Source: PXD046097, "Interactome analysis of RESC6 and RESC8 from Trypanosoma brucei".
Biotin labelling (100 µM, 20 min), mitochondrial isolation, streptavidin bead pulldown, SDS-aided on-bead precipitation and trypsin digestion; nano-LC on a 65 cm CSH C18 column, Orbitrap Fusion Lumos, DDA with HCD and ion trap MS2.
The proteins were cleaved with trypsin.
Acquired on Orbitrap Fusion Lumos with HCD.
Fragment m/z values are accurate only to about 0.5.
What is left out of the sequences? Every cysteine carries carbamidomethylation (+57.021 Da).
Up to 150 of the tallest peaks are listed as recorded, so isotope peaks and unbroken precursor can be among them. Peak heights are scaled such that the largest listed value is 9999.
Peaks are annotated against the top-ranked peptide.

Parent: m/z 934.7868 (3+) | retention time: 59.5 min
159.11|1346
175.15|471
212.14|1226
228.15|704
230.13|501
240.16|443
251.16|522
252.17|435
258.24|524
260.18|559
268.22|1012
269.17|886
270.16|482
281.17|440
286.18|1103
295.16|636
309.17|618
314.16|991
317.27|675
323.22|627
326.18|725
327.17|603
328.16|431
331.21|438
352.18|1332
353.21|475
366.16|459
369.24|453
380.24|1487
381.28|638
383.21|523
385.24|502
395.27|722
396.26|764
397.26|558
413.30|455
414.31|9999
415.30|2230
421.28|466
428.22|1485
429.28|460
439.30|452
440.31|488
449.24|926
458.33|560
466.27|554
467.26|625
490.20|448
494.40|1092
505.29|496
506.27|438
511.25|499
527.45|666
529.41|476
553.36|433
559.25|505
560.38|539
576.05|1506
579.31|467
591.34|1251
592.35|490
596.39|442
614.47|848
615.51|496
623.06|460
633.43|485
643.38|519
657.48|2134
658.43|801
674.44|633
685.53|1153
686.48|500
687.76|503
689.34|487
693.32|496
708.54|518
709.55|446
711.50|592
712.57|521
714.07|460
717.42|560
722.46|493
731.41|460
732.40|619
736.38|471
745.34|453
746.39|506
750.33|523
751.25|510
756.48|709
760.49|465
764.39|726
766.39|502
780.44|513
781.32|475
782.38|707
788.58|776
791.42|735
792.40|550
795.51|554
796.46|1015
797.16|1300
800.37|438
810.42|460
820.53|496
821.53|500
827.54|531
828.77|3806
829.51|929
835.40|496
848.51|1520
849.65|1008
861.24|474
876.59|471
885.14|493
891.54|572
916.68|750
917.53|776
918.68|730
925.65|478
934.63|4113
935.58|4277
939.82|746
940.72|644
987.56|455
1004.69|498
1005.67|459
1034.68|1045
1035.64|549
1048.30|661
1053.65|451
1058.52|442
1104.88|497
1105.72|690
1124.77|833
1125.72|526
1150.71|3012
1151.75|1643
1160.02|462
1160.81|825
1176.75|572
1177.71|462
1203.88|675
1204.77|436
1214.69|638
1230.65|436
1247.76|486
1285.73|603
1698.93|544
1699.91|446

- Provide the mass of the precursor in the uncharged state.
  That works out to 2801.339 Da: (m/z − 1.00728) × 3.

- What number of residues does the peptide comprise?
  Number of residues: 28.

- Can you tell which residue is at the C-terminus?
  Lysine [K].

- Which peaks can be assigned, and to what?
  m/z 260.18: y2 +LK
m/z 317.27: y3 +G
m/z 414.31: y4 +P
m/z 527.45: y5 +I
m/z 614.47: y6 +S
m/z 685.53: y7 +A
m/z 848.51: y8 +Y
m/z 1034.68: y9 +W
m/z 1105.72: y10 +A
m/z 1176.75: y11 +A
m/z 1698.93: y15
m/z 1124.77: y21^2
m/z 326.18: b4
m/z 711.50: b9
m/z 380.24: b5-NH3
m/z 159.11: imm W
m/z 415.30: y4 M+1
m/z 686.48: y7 M+1
m/z 1035.64: y9 M+1
m/z 1177.71: y11 M+1
m/z 1699.91: y15 M+1

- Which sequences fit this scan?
  GPNGASAGVGAQHSQCFAAWYASIPGLK, high, 99%

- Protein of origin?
  Pyruvate dehydrogenase E1 component subunit beta (Tb03.30P12.440, Q57ZD2), residues 136 to 163.

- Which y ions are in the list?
  y2, y3, y4, y5, y6, y7, y8, y9, y10, y11, y15 and y21.

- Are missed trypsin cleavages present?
  There are none.